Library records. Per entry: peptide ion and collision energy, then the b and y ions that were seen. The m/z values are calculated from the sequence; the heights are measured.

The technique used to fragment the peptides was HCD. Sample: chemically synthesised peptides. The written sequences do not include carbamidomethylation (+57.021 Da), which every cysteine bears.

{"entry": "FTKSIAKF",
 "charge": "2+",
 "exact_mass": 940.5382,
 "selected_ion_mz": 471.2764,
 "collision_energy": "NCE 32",
 "productMz": [166.0863, 249.1234, 294.1812, 347.2183, 365.2183, 377.2183, 388.7369, 397.7422, 464.2504, 478.3024, 565.3344, 577.3344, 648.3715, 693.4294, 776.4665, 794.4771],
 "i": [100, 45, 66, 25, 32, 12, 18, 65, 24, 11, 79, 15, 50, 99, 15, 80],
 "ion": ["y_1", "b_2", "y_2", "y_6++", "y_3", "b_3", "b_7++", "y_7++", "b_4", "y_4", "y_5", "b_5", "b_6", "y_6", "b_7", "y_7"]}

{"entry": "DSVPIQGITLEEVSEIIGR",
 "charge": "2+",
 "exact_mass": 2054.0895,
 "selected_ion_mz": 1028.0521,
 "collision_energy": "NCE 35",
 "productMz": [175.1190, 203.0663, 232.1404, 302.1347, 345.2245, 399.1874, 458.3085, 512.2715, 587.3511, 623.3379, 640.3301, 674.3832, 697.3515, 772.4199, 773.4516, 810.4356, 877.4883, 902.4942, 911.4833, 927.0226, 1031.5367, 1144.6208, 1245.6685, 1358.7526, 1415.7740],
 "i": [28, 25, 89, 20, 60, 40, 44, 7, 19, 4, 4, 66, 7, 11, 44, 4, 42, 53, 1, 4, 78, 50, 100, 3, 5],
 "ion": ["y_1", "b_2", "y_2", "b_3", "y_3", "b_4", "y_4", "b_5", "y_5", "y_11++", "b_6", "y_6", "b_7", "y_14++", "y_7", "b_8", "y_16++", "y_8", "b_9", "y_17++", "y_9", "y_10", "y_11", "y_12", "y_13"]}

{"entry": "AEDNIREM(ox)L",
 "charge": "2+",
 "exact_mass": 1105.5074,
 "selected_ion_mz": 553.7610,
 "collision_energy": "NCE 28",
 "productMz": [132.1019, 201.0870, 279.1373, 316.1139, 408.1799, 414.6960, 430.1569, 453.7211, 488.2137, 518.2424, 543.2409, 564.2810, 677.3651, 699.3420, 791.4080, 828.3846, 906.4349, 975.4200, 1035.4775],
 "i": [4, 47, 5, 11, 3, 4, 7, 1, 5, 3, 5, 43, 16, 8, 24, 8, 100, 7, 5],
 "ion": ["y_1", "b_2", "y_2", "b_3", "y_3", "b_7++", "b_4", "y_7++", "b_8++", "y_8++", "b_5", "y_4", "y_5", "b_6", "y_6", "b_7", "y_7", "b_8", "y_8"]}

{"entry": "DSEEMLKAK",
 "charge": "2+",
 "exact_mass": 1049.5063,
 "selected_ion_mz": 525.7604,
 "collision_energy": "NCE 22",
 "productMz": [147.1128, 203.0663, 218.1499, 332.1089, 346.2449, 424.7310, 459.3289, 461.1514, 468.2469, 590.3694, 592.1919, 705.2760, 719.4120, 848.4546, 904.4081],
 "i": [25, 27, 23, 11, 26, 45, 25, 20, 100, 39, 10, 10, 56, 33, 24],
 "ion": ["y_1", "b_2", "y_2", "b_3", "y_3", "y_7++", "y_4", "b_4", "y_8++", "y_5", "b_5", "b_6", "y_6", "y_7", "b_8"]}

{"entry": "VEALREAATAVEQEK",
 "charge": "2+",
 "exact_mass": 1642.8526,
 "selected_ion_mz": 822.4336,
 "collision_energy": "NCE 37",
 "productMz": [147.1128, 229.1183, 276.1554, 300.1554, 404.2140, 471.2562, 506.7747, 533.2566, 569.3406, 632.3250, 698.3832, 703.3621, 708.3781, 769.4203, 804.4098, 840.4574, 875.4469, 941.5051, 1012.5422, 1075.5266, 1111.6106, 1240.6532, 1368.7118, 1497.7544],
 "i": [37, 21, 29, 16, 16, 6, 11, 26, 4, 10, 9, 4, 20, 4, 4, 21, 6, 24, 100, 6, 56, 89, 20, 11],
 "ion": ["y_1", "b_2", "y_2", "b_3", "y_3", "b_9++", "b_10++", "y_4", "b_5", "y_5", "b_6", "y_6", "y_13++", "b_7", "y_7", "b_8", "y_8", "b_9", "b_10", "y_10", "b_11", "b_12", "b_13", "b_14"]}

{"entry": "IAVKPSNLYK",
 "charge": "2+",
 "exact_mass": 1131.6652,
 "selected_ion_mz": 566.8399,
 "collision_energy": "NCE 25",
 "productMz": [147.1128, 185.1284, 284.1969, 310.1761, 412.2554, 412.2918, 423.2602, 425.2451, 474.7793, 510.2979, 624.3351, 710.4196, 721.3879, 823.5036, 849.4828, 948.5513, 986.5670, 1019.5884],
 "i": [16, 35, 14, 13, 3, 4, 1, 14, 34, 39, 3, 6, 100, 18, 28, 19, 13, 4],
 "ion": ["y_1", "b_2", "b_3", "y_2", "b_8++", "b_4", "y_3", "y_7++", "y_8++", "y_9++", "y_5", "b_7", "y_6", "b_8", "y_7", "y_8", "b_9", "y_9"]}

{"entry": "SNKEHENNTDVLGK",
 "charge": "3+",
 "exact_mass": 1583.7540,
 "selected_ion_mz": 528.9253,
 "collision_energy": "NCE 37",
 "productMz": [147.1128, 202.0822, 204.1343, 298.6430, 317.2183, 330.1772, 363.1643, 416.2867, 420.1858, 459.2198, 477.2072, 527.7311, 531.3137, 563.7780, 585.2445, 596.2787, 628.2993, 632.3614, 634.7787, 692.3468, 725.3213, 746.4043, 749.3682, 839.3642, 860.4472, 953.4072, 989.4898, 1126.5487, 1169.4818, 1268.5502],
 "i": [31, 18, 100, 7, 50, 2, 5, 26, 7, 7, 9, 3, 23, 11, 43, 16, 3, 15, 3, 10, 6, 8, 2, 4, 9, 2, 5, 3, 8, 3],
 "ion": ["y_1", "b_2", "y_2", "b_5++", "y_3", "b_3", "b_6++", "y_4", "b_7++", "b_4", "b_8++", "b_9++", "y_5", "y_10++", "b_10++", "b_5", "y_11++", "y_6", "b_11++", "y_12++", "b_6", "y_7", "y_13++", "b_7", "y_8", "b_8", "y_9", "y_10", "b_10", "b_11"]}

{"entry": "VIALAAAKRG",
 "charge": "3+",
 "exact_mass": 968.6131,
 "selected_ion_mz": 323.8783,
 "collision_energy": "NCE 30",
 "productMz": [213.1598, 216.1399, 232.1404, 251.6584, 287.1770, 343.7190, 360.2354, 379.2376, 431.2725, 435.7796, 502.3096, 573.3467, 686.4308, 757.4679],
 "i": [4, 2, 4, 12, 31, 13, 8, 13, 24, 3, 50, 100, 21, 11],
 "ion": ["b_2", "y_4++", "y_2", "y_5++", "y_6++", "y_7++", "y_3", "y_8++", "y_4", "y_9++", "y_5", "y_6", "y_7", "y_8"]}